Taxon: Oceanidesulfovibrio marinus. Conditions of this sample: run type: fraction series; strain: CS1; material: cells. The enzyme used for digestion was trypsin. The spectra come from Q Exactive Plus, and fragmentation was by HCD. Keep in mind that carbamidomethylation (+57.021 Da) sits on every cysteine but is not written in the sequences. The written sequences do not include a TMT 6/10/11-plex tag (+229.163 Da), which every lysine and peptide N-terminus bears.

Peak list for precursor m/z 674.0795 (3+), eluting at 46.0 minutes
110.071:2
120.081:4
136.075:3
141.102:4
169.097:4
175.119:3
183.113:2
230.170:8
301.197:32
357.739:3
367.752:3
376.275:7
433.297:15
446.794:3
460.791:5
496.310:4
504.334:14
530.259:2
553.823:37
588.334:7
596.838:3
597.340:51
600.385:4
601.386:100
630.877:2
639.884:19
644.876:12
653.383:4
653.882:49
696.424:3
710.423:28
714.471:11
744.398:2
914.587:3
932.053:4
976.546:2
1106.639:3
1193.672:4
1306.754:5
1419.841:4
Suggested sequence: KFWADSIIPAGK, probability 99%
PTMs: only the fixed ones; Calculated monoisotopic mass: 2019.2126 Da; Mass error: +2.0 ppm; Intensity explained: 88%; Protein: C4-dicarboxylate ABC transporter substrate-binding protein (DQK91_04470, A0A6P1ZK02); Position in protein: 265-276; Species: Oceanidesulfovibrio marinus; Measured neutral mass: 2019.217 Da; Order taken from the database: K1-F2
Annotated peaks:
110.071:2 <?>
120.081:4 <Imm-F>
136.075:3 <?>
141.102:4 <internal PA-CO>
169.097:4 <internal PA>
175.119:3 <?>
183.113:2 <?>
230.170:8 <tag ion>
301.197:32 <y4++>
357.739:3 <y5++>
367.752:3 <b2++>
376.275:7 <y1>
433.297:15 <y2>
446.794:3 <?>
460.791:5 <b3++>
496.310:4 <b4++>
504.334:14 <y3>
530.259:2 <?>
553.823:37 <b5++>
588.334:7 <b6-H2O++>
596.838:3 <?>
597.340:51 <b6++>
600.385:4 <?>
601.386:100 <y4>
630.877:2 <?>
639.884:19 <?>
644.876:12 <b7-H2O++>
653.383:4 <?>
653.882:49 <b7++>
696.424:3 <?>
710.423:28 <b8++>
714.471:11 <y5>
744.398:2 <?>
914.587:3 <y7>
932.053:4 <?>
976.546:2 <?>
1106.639:3 <b5>
1193.672:4 <b6>
1306.754:5 <b7>
1419.841:4 <b8>